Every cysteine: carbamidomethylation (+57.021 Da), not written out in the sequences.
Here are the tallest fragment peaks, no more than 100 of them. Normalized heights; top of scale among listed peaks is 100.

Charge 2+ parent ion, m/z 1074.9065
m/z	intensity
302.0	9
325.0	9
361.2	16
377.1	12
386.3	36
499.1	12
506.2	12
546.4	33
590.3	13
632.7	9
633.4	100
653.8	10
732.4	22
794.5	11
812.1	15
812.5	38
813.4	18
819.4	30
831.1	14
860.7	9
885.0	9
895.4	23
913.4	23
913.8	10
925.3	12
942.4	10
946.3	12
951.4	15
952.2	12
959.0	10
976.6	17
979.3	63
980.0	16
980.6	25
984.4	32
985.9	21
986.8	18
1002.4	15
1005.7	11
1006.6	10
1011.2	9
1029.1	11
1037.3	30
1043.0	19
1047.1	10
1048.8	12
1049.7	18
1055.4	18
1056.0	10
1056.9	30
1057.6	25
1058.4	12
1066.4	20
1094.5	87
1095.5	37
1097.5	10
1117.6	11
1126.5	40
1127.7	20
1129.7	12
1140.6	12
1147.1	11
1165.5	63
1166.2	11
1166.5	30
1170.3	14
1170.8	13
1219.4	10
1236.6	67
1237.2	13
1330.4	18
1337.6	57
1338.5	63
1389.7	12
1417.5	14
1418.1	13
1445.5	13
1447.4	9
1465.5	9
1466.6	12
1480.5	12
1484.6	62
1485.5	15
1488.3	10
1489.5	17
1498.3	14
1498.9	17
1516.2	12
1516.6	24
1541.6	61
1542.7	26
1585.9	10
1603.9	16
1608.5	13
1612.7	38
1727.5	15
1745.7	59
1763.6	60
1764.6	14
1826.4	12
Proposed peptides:
1. CSCEAGFTAADCSVSCPNR (99%)
PTMs: only the fixed ones; Chemical formula: C82H129N27O33S4; Intensity explained: 55%; Source protein: EGF-like domain-containing protein (AB1Y20_006974, A0AB34IZL3); Position in protein: 697-715; Order taken from the database: C1-S2, C3-E4, P17-R19
Fragment annotation: y3+ = 386.3, y4+ = 546.4, b5-H2O+ = 590.3, y5+ = 633.4, y6+ = 732.4, b7+ = 812.5, b7+ iso1 = 813.4, y7+ = 819.4, b8-H2O+ = 895.4, b8+ = 913.4, y17++ = 951.4, y8+ = 979.3, b9+ = 984.4, b10-H2O+ = 1037.3, b10+ = 1055.4, y9+ = 1094.5, y9+ iso1 = 1095.5, y10+ = 1165.5, b11+ = 1170.3, y11+ = 1236.6, b12+ = 1330.4, y12+ = 1337.6, b13+ = 1417.5, y13-H2O+ = 1466.6, y13+ = 1484.6, y13+ iso1 = 1485.5, b14+ = 1516.6, y14+ = 1541.6, y14+ iso1 = 1542.7, y15+ = 1612.7, b16-H2O+ = 1745.7, b16+ = 1763.6, b16+ iso1 = 1764.6

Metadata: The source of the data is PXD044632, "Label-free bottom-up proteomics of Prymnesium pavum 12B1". Species: Prymnesium parvum. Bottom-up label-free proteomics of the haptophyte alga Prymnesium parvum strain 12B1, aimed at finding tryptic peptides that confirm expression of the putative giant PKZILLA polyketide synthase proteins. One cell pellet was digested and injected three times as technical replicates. Sample conditions: strain: 12B1; material: lyophilized cell pellet; extract: tryptic peptides (urea/SDS lysate). For digestion, trypsin was used. Tandem mass spectra were obtained on Orbitrap Fusion by means of CID fragmentation. Fragment tolerance: 0.5 m/z.